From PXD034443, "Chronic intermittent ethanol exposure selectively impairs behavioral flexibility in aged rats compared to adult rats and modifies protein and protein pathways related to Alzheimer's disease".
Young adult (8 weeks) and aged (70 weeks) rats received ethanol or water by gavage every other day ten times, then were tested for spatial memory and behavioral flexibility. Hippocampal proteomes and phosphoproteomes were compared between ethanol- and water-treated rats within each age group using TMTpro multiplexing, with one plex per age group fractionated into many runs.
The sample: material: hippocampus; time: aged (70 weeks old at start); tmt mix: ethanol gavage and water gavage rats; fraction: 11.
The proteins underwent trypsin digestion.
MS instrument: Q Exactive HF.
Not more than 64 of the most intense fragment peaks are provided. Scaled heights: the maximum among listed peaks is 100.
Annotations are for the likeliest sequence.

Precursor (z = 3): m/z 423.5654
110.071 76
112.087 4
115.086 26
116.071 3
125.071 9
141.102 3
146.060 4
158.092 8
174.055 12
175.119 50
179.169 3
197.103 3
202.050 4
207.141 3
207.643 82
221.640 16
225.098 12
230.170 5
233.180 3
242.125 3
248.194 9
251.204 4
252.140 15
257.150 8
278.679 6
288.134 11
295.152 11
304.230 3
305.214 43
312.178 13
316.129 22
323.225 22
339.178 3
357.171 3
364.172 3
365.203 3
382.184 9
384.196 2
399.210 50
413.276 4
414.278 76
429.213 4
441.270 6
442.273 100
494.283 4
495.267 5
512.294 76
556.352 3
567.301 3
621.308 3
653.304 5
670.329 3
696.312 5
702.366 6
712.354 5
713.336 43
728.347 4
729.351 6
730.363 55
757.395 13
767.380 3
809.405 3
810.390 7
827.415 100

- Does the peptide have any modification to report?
  Yes. Modification entry: a TMTpro tag on the N-terminus and dioxidation on W3.

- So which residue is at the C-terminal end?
  Residue: arginine (R).

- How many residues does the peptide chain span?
  The peptide has 7 residues.

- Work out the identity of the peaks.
  175.12 (y1) | 312.18 (y2) | 399.21 (y3) | 512.29 (y4) | 730.36 (y5) | 827.42 (y6) | 442.27 (b1) | 221.64 (b1++) | 757.40 (b3) | 158.09 (y1-NH3) | 295.15 (y2-NH3) | 382.18 (y3-NH3) | 494.28 (y4-H2O) | 495.27 (y4-NH3) | 712.35 (y5-H2O) | 713.34 (y5-NH3) | 357.17 (y5-NH3++) | 809.41 (y6-H2O) | 810.39 (y6-NH3) | 414.28 (a1) | 197.10 (SH-CO internal) | 225.10 (SH internal) | 288.13 (PW(diox)-CO internal) | 316.13 (PW(diox) internal) | 429.21 (PW(diox)I internal) | 653.30 (PW(diox)ISH internal) | 110.07 (imm(H)) | 112.09 (imm(R-NH3)) | 305.21 (tag ion)

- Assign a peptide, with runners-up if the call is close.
  #1 (tmtpro)-HPW(diox)ISHR 90%

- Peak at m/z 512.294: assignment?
  m/z 512.294, ion y4, the last 4 residues (ISHR), charge 1+.

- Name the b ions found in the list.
  b1 and b3.